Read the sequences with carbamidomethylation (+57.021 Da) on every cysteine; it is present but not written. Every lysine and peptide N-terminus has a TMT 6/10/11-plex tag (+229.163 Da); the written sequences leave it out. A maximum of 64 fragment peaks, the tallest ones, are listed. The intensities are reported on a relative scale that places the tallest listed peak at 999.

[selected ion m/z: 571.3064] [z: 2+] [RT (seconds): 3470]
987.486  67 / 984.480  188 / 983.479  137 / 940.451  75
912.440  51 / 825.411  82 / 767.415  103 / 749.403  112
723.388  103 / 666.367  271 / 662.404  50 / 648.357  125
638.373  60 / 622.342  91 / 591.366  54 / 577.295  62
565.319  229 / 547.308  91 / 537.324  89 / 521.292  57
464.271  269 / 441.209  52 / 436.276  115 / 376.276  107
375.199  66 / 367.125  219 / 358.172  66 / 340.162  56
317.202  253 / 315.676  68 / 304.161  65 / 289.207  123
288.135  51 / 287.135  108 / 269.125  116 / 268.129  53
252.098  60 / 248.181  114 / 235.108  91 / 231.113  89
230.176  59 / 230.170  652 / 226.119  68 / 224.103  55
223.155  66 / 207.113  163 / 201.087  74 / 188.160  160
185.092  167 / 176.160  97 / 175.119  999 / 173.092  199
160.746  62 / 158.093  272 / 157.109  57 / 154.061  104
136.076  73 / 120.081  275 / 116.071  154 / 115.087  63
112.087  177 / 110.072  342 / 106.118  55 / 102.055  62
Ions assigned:
y1: 175.119
intact tag: 230.170
imm(F): 120.081
y1-NH3: 158.093
b4: 666.367
b2: 464.271
b1: 317.202
b3: 565.319
int(TA): 173.092
imm(R-NH3): 112.087
b4-H2O: 648.357
a1: 289.207
a2: 436.276
b5-H2O: 749.403
y2-NH3: 287.135
b5: 767.415
b3-H2O: 547.308
a3: 537.324
y7: 825.411
int(AE): 201.087
y3-NH3: 358.172
y3: 375.199
y2: 304.161
y5: 577.295
imm(E): 102.055
a4: 638.373
y1-H2O: 157.109
Candidates, best first:
1. SFTTTAER (99%)
Formula: C46[13C]4H81N12[15N]O17; Mass error: +0.4 ppm; Matched intensity: 58%; Backbone bonds with an ion: 7 of 7; Specificity: one end was not made by the enzyme

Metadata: The sample is from Drosophila melanogaster. Recorded for this sample: material: whole embryos; time: 3-5 h after egg laying (post-MZT); extract: iPOND streptavidin pull-down of EdU-labelled nascent chromatin; multiplexed conditions: EdU pulse and thymidine chase replicates. Proteins were digested with trypsin. The fragments were produced by HCD.